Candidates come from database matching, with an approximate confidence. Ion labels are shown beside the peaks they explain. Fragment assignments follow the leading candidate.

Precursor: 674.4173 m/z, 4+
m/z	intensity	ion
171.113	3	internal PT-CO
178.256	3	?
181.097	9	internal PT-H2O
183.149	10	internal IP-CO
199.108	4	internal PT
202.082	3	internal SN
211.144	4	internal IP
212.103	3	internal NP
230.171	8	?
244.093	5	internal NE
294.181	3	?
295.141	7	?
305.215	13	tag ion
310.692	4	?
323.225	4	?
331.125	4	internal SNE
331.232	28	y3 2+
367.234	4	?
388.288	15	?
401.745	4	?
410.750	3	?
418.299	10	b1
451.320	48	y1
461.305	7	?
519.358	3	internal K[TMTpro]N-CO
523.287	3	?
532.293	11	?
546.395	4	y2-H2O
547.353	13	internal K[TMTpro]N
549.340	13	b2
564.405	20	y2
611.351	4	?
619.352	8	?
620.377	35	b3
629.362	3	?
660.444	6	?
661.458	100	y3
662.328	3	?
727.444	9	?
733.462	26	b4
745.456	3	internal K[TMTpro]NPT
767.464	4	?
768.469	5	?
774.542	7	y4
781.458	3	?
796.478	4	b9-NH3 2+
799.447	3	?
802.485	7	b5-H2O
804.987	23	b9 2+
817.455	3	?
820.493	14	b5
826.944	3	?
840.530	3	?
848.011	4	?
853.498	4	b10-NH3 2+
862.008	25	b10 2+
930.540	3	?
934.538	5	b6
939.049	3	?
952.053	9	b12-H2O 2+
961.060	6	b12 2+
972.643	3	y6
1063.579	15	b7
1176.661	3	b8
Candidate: [TMTpro]-LMALSNEIK[TMTpro]NPTIPLK[TMTpro]
ID confidence: firm
Modifications: a TMTpro tag on the N-terminus, a TMTpro tag on K9 and a TMTpro tag on K16; Monoisotopic mass: 2693.6335 Da; Mass error: +2.4 ppm; Share of listed intensity explained: 78%; Backbone bonds with an ion: 14 of 15; Protein match: Myomesin 2 (Myom2, Q14BI5); Protein positions: 1004-1019; Protein's organism: Mus musculus; Precursor neutral mass: 2693.640 Da; Stretches of unproven order: P11-T12

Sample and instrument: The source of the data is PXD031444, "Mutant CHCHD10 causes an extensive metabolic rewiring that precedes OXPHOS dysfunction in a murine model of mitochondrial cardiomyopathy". In terms of species, the sample is from Mus musculus. Sample conditions: material: heart. Digested with trypsin. Mass spectrometer Orbitrap Fusion Lumos, fragmentation HCD.